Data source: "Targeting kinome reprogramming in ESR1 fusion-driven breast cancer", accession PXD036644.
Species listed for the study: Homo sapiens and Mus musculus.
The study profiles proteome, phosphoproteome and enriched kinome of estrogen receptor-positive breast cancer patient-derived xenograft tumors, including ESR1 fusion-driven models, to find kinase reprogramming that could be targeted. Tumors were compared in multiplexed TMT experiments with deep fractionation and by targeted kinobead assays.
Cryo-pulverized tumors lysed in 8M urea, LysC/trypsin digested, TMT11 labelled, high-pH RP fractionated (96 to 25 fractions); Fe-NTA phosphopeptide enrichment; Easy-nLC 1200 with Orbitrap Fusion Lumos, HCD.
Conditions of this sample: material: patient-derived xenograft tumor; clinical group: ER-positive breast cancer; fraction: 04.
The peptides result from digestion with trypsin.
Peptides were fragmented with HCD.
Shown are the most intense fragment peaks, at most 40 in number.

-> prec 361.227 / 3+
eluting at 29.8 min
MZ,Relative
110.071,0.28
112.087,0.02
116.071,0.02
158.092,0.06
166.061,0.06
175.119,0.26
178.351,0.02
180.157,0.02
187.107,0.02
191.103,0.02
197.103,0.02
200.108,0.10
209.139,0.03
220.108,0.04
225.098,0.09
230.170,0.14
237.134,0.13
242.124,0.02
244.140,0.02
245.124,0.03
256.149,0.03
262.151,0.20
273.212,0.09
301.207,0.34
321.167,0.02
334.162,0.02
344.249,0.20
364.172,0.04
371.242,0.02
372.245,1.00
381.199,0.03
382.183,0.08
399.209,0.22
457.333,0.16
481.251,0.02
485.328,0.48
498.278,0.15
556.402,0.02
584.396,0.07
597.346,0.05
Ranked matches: {"(tmt)-AAIVVHSR": "near certain, 99%"}
PTMs: a TMT 6/10/11-plex tag on the N-terminus | Chemical formula: C45[13C]4H85N14[15N]O12 | Calculated mass: 1080.6607 Da | Measured neutral mass: 1080.659 Da
Labelled peaks: 372.245 b2, 485.328 b3, 301.207 b1, 110.071 immonium H, 175.119 y1, 399.209 y3, 344.249 a2, 262.151 y2, 457.333 a3, 498.278 y4, 230.170 tag ion, 237.134 VH internal, 200.108 y3²⁺, 225.098 HS internal, 273.212 a1, 382.183 y3-NH3, 584.396 b4, 158.092 y1-NH3, 597.346 y5, 245.124 y2-NH3, 381.199 y3-H2O, 209.139 VH-CO internal, 191.103 y3-H2O²⁺, 244.140 y2-H2O, 112.087 immonium R-NH3, 481.251 y4-NH3, 556.402 a4, 197.103 HS-CO internal